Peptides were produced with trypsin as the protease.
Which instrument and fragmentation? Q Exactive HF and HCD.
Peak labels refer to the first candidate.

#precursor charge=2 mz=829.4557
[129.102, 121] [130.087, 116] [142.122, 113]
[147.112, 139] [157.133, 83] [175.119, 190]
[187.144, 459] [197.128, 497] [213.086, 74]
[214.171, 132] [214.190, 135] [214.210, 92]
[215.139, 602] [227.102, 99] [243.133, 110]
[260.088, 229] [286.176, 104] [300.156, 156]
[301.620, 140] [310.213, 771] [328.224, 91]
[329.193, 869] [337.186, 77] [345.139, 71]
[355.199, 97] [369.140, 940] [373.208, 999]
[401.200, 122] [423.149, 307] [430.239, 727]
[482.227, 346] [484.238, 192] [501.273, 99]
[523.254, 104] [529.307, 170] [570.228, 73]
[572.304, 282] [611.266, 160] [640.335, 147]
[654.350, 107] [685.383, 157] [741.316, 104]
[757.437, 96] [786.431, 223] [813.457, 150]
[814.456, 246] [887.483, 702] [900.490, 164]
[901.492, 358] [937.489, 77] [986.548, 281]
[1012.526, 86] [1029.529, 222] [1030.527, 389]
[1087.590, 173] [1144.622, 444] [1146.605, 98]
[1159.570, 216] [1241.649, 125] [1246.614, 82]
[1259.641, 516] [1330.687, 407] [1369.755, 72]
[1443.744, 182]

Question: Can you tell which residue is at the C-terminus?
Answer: K, lysine.

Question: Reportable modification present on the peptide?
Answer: No reportable modification.

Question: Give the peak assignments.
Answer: {"y1": 147.112, "y3": 373.208, "y4": 501.273, "y5": 572.304, "y6": 685.383, "y7": 786.431, "y8": 887.483, "y9": 986.548, "y10": 1087.590, "y11": 1144.622, "y12": 1259.641, "y13": 1330.687, "y14": 1443.744, "b2": 215.139, "b3": 328.224, "y1-18": 129.102, "y1-17": 130.087, "y3-18": 355.199, "y4-17": 484.238, "y12-18": 1241.649, "b2-18": 197.128, "b3-18": 310.213, "b7-18": 654.350, "a2": 187.144, "internal PE": 227.102, "internal TLA": 286.176, "internal LAD": 300.156, "internal ADGT": 345.139, "internal TLAD": 401.200}

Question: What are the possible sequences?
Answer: ITLADGTVTTLAQPEK, probability 99%

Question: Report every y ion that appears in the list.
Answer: y1, y3, y4, y5, y6, y7, y8, y9, y10, y11, y12, y13 and y14.

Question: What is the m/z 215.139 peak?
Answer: m/z 215.139 corresponds to b2, i.e. the first 2 residues (IT), charge 1+.

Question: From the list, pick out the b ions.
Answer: b2 and b3.

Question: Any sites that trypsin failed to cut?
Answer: No.